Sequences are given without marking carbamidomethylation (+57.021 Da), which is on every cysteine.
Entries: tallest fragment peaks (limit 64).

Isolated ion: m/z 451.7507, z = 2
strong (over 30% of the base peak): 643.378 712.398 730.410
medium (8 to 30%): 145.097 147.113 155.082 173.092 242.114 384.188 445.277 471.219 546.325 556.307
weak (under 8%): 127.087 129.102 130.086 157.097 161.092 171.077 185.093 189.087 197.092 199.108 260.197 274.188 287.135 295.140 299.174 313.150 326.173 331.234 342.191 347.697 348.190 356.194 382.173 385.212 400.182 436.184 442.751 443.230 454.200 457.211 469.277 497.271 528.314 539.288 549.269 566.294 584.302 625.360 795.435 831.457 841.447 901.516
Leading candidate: ATSPTNALK [99%]
PTMs: none
Monoisotopic mass: 901.4869 Da
Precursor error: -0.1 ppm
Share of listed intensity explained: 82%
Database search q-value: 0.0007
Matched peaks: 643.38: y6, 730.41: y7, 712.40: y7-H2O, 145.10: a2, 155.08: b2-H2O, 546.33: y5, 173.09: b2, 242.11: b3-H2O, 384.19: internal PTNA, 147.11: y1, 445.28: y4, 129.10: y1-H2O, 497.27: internal PTNAL, 130.09: y1-NH3, 331.23: y3, 260.20: y2, 157.10: internal SP-CO, 831.46: y8, 161.09: internal TS-CO, 313.15: internal PTN, 171.08: internal TS-H2O, 185.09: internal SP, 189.09: internal TS, 287.14: internal TNA, 528.31: y5-H2O, 199.11: internal PT, 295.14: internal PTN-H2O, 299.17: internal NAL, 400.18: internal SPTN

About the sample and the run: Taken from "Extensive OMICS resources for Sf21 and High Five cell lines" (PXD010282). Species listed for the study: Spodoptera frugiperda and Trichoplusia ni. The digesting enzyme was trypsin. The software merged each recognised isotope cluster into one peak at charge 1.